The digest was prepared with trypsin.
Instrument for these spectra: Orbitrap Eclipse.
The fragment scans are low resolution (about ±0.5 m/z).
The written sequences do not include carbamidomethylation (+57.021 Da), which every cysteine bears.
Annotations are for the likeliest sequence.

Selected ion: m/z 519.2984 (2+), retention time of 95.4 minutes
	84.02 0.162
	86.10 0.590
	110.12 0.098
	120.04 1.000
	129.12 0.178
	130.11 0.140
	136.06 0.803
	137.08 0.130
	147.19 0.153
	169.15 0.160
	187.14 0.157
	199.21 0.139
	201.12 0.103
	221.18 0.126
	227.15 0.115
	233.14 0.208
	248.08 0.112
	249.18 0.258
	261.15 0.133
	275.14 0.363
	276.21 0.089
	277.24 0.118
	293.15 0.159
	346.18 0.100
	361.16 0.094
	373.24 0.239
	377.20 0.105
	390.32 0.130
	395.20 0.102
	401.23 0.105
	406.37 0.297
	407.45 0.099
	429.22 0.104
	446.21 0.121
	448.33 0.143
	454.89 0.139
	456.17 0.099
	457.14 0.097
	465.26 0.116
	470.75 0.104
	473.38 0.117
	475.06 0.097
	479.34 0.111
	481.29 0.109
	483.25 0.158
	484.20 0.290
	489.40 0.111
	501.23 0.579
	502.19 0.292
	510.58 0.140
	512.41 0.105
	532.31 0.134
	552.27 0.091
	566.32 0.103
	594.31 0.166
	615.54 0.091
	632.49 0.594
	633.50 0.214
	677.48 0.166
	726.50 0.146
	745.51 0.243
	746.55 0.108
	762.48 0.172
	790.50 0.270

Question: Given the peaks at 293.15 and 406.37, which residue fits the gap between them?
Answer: For a gap of 113.22, the match is leucine or isoleucine (L/I), with residue mass 113.08.

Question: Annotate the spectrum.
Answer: 86.10 (imm. L/I) | 129.12 (y1-18) | 136.06 (imm. Y) | 147.19 (y1) | 248.08 (y2) | 275.14 (b2-18) | 293.15 (b2) | 406.37 (b3) | 407.45 (b3+i) | 448.33 (y4) | 454.89 (y8^2) | 510.58 (parent-18^2) | 632.49 (y6) | 633.50 (y6+i) | 677.48 (b6) | 745.51 (y7) | 746.55 (y7+i) | 790.50 (b7)

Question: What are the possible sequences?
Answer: [+42.0106]-SYLLASLTK
Conf.: 0.99

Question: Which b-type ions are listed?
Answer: b2, b3, b6 and b7.